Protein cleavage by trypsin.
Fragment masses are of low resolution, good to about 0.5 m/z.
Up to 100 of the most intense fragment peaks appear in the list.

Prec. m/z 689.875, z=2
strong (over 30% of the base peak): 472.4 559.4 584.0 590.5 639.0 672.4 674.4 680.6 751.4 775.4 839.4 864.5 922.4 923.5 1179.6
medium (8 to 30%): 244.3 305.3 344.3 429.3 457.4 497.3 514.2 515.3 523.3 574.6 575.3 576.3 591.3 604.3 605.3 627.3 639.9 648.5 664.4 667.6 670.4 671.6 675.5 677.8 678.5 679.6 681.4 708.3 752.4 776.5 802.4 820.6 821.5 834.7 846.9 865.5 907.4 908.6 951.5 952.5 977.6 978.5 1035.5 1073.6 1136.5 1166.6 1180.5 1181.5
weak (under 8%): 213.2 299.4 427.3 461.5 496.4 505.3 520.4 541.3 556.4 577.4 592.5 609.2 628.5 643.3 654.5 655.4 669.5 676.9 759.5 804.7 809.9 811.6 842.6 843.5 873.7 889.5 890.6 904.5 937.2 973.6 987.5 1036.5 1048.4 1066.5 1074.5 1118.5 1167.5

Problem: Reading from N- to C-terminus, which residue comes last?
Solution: Arginine [R].

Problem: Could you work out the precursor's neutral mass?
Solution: 1377.735 Da [(m/z − 1.00728) × 2].

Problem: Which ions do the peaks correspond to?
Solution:
  472.4 y4
  559.4 y5
  674.4 y6
  775.4 y7
  922.4 y8
  1035.5 y9
  1166.6 y10
  584.0 y10++
  213.2 b2
  344.3 b3
  457.4 b4
  604.3 b5
  820.6 b7
  907.4 b8
  541.3 y5-H2O
  904.5 y8-H2O
  802.4 b7-H2O
  889.5 b8-H2O
  1073.6 b10-H2O
  429.3 a4
  576.3 a5
  680.6 parent-H2O++
  605.3 b5 M+1
  675.5 y6 M+1
  776.5 y7 M+1
  821.5 b7 M+1
  923.5 y8 M+1
  1036.5 y9 M+1
  1167.5 y10 M+1

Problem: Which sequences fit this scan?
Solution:
#1 LVMLFTDSPSIR - firm, 99%